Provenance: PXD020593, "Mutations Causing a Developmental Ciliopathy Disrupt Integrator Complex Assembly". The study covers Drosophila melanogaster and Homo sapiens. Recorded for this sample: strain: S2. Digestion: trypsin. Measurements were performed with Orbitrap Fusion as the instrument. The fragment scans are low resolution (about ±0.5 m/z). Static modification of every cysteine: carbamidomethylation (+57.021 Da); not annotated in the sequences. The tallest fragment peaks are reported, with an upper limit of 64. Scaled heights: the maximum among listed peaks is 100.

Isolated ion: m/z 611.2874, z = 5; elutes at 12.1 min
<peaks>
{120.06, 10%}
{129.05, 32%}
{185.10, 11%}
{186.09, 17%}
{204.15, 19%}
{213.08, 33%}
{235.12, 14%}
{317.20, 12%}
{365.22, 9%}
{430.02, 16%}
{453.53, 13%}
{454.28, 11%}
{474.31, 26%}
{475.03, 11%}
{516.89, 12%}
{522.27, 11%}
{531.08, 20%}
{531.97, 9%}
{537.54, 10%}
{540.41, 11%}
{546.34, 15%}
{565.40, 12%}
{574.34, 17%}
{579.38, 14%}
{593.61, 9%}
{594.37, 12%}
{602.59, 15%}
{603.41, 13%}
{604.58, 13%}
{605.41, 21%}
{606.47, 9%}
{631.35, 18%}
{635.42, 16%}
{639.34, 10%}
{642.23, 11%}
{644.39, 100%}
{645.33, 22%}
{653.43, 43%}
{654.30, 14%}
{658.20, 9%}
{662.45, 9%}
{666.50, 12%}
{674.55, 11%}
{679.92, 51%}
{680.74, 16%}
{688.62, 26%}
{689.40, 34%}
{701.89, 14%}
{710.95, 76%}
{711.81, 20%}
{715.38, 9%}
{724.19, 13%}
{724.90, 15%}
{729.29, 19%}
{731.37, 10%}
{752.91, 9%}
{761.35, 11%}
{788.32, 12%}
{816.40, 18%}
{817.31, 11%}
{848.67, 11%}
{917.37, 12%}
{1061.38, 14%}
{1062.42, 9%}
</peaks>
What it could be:
- AALHNSGHGNTSGTAAGQPDFGSTSSSTHIGK: 99%
Modifications: none
Molecular formula: C125H194N42O48
Theoretical neutral mass: 3051.4031 Da
Explained intensity: 35%
Bonds covered: 16 of 31
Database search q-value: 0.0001
Protein: Ell-associated factor Eaf (Eaf, Q7JRJ1)
Species: Drosophila melanogaster
Neutral mass: 3051.401 Da
Residues the ladder does not order: A1-S6, G7-H8, G9-S12, G13-T14, D20-F21, G22-S23, S27-T28, G31-K32
Interpreted peaks:
120.06 immonium F
129.05 y1-H2O
186.09 y2-H2O
204.15 y2
317.20 y3
365.22 y7²⁺ or a4
454.28 y4
574.34 b12²⁺
594.37 b6
642.23 y6
653.43 b14²⁺
662.45 y13²⁺
710.95 y14²⁺
724.19 b16²⁺
729.29 y7
752.91 b17²⁺
788.32 b8
816.40 y8
817.31 y8 13C
917.37 y9
1061.38 y11
1062.42 y11 13C